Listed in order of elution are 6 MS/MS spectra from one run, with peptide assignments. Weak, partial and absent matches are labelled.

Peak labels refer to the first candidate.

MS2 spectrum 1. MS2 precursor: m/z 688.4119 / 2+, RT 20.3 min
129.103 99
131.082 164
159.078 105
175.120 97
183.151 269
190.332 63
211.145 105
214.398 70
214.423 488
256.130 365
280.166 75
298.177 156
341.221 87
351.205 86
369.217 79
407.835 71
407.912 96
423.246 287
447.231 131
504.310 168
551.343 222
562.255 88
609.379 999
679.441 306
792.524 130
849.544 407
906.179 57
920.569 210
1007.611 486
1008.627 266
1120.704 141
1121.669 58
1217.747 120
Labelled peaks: y1 +R = 175.120 | y4 +K[+14.0157]PH = 551.343 | y5 +K = 679.441 | y6 +I = 792.524 | y7 +G = 849.544 | y8 +A = 920.569 | y9 +S = 1007.611 | y9^2 = 504.310 | y10 +I = 1120.704 | y11 +P = 1217.747 | y11^2 = 609.379 | b2 +SA = 159.078 | b3 +P = 256.130 | b4 +I = 369.217 | b4-H2O = 351.205 | a2 = 131.082 | a4 = 341.221 | internal PI-CO = 183.151 | internal PI = 211.145 | internal PIS-H2O = 280.166 | internal PIS = 298.177
Candidates:
#1 SAPISAGIKK[+14.0157]PHR 45%
#2 SAPISAGIKKPHR[+14.0157] 25%
The site of the modification is ambiguous.

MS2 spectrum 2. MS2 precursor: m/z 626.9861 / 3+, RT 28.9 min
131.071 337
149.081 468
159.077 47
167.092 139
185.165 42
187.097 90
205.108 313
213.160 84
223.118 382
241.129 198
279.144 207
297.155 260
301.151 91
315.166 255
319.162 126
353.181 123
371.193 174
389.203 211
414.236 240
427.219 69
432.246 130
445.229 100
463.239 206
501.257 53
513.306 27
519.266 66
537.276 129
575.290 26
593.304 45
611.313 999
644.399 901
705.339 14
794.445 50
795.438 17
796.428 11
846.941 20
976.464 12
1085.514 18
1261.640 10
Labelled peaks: y7 = 794.445 | y12 = 1261.640 | y15^2 +TTK = 796.428 | y16^2 +T = 846.941 | b11 = 1085.514 | y10-H2O^2 = 537.276 | a2 = 159.077
Candidates:
#1 GETTTKAVD[-18.0106]AETAEKAFK 20%
#2 GETTTKAVDAE[-18.0106]TAEKAFK 10%
The site of the modification is ambiguous.

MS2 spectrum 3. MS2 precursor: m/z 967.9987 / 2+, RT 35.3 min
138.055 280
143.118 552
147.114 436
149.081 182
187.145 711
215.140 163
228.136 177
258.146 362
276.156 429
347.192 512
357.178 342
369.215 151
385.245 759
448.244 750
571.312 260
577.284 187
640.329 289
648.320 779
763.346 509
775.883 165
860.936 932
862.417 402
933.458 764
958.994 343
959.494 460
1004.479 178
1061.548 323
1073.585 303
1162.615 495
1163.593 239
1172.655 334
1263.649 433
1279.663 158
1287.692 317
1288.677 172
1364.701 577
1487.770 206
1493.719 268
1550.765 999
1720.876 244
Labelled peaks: y1 +K = 147.114 | y2 +E = 276.156 | y3 +A = 347.192 | y4 +T = 448.244 | y5 +E = 577.284 | y6 +A = 648.320 | y7 +D = 763.346 | y8 +V = 862.417 | y9 +A = 933.458 | y10 +K = 1061.548 | y11 +T = 1162.615 | y12 +T = 1263.649 | y13 +T = 1364.701 | y14 +E = 1493.719 | y15 +G = 1550.765 | y15^2 = 775.883 | y16 +K[+42.0106] = 1720.876 | y16^2 = 860.936 | b2 +TL = 215.140 | b3 +K[+42.0106] = 385.245 | b5 +GE = 571.312 | b10 = 1073.585 | b11 +V = 1172.655 | b12 +D = 1287.692 | b14 +AE = 1487.770 | y2-H2O = 258.146 | a2 = 187.145 | precursor-H2O^2 = 958.994 | precursor-NH3^2 = 959.494 | internal K[+42.0106]G = 228.136 | internal K[+42.0106]GE = 357.178 | imm(K(ac)) = 143.118
Candidates:
#1 TLK[+42.0106]GETTTKAVDAETAEK 90%
Theoretical neutral mass: 1933.9844 Da
Precursor error: -0.8 ppm
Organism: Streptococcus sp.

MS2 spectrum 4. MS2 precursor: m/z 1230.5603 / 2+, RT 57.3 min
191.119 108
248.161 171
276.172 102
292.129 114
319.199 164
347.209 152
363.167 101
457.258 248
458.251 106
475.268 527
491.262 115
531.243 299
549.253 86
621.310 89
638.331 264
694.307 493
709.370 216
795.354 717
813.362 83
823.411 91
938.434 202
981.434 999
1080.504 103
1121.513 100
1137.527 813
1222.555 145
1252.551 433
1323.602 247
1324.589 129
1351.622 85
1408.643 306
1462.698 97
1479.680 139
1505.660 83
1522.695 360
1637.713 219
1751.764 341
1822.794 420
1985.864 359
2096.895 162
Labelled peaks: nothing assigned
Candidates: no peptide assigned

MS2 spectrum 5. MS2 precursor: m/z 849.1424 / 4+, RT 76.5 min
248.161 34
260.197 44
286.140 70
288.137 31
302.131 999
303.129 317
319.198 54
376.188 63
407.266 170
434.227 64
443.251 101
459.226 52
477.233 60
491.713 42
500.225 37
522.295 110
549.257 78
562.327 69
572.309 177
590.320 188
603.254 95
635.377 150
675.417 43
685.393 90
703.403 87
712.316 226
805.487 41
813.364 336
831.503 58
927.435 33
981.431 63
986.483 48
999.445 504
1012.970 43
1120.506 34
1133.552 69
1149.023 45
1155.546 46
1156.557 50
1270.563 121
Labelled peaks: y2 +TK = 248.161 | y3 +A = 319.198 | y4 +D = 434.227 | y5 +D = 549.257 | y6 +Y = 712.316 | y7 +T = 813.364 | y8 +W = 999.445 | y8^2 = 500.225 | y10 +GV = 1155.546 | y11 +D = 1270.563 | b3 +AVD = 286.140 | b10 = 986.483 | b11 +F = 1133.552 | b17^2 = 927.435 | b19^2 +NG = 1012.970 | y8-H2O = 981.431 | y8-NH3^2 = 491.713 | y10 isotope = 1156.557
Candidates:
#1 AVDAETAEKAFKQYAN[+0.9840]DNGVDGVWTYDDATK 45%
#2 AVDAETAEKAFKQYANDN[+0.9840]GVDGVWTYDDATK 20%
#3 AVDAETAEKAFKQ[+0.9840]YANDNGVDGVWTYDDATK 15%
The site of the modification is ambiguous.
Organism: Streptococcus sp.

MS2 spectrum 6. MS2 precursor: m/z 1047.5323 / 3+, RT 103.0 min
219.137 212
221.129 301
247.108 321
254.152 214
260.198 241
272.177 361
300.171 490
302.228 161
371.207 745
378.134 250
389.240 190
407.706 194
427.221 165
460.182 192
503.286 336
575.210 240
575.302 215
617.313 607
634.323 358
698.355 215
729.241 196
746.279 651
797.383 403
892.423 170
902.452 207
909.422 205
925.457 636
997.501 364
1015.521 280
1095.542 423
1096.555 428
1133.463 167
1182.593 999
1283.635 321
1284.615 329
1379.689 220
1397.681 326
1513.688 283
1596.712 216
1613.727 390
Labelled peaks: y2 +IK = 260.198 | y3 +E = 389.240 | y4 +N = 503.286 | y5 +M = 634.323 | y6 +Y = 797.383 | y7 +Q = 925.457 | y9 +GI = 1095.542 | y10 +S = 1182.593 | y11 +T = 1283.635 | y12 +N = 1397.681 | y14 +TD = 1613.727 | b2 +IW = 300.171 | b3 +A = 371.207 | b5 +FG = 575.302 | b8 +PET = 902.452 | b9 +I = 1015.521 | y12-H2O = 1379.689 | y14-NH3 = 1596.712 | b9-H2O = 997.501 | a2 = 272.177
Candidates:
#1 IWAFGPETIGP[+15.9949]NLLTDNTSGIQYMNEIK isolated at M+2 90%
Theoretical neutral mass: 3137.5380 Da
Organism: Plasmodium falciparum

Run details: Taxon: Plasmodium falciparum 3D7. Conditions of this sample: strain: 3D7. Proteolytic enzyme: trypsin. Spectra from Q Exactive HF-X, fragmentation method HCD.